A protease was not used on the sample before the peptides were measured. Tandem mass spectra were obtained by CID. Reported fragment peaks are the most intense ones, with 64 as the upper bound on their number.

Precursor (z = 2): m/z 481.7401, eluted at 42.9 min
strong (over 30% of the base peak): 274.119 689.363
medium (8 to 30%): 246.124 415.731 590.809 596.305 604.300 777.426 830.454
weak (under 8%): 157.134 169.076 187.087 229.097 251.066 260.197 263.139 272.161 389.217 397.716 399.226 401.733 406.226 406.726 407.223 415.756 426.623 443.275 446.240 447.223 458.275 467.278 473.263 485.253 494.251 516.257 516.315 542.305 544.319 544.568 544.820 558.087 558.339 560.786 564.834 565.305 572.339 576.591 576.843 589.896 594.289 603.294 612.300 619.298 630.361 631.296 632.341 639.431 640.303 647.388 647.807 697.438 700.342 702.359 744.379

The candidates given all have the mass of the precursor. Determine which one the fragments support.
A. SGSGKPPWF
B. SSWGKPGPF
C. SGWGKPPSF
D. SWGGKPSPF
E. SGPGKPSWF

SWGGKPSPF, listed as D. The counts of b and y ions that match are 0 for A, 2 for B, 3 for C, 7 for D and 0 for E.

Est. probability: 0.99
Ions assigned:
ion	m/z
y2	263.139
y4	447.223
y6	632.341
y7	689.363
b2	274.119
b5	516.257
b7	700.342
a2	246.124
Further peaks fit a co-eluting peptide: ALFNGAQKL (2+, m/z 481.28): y2 260.197, b4 446.240, y5 516.315, y6 630.361, b7 702.359, y7 777.426, b8 830.454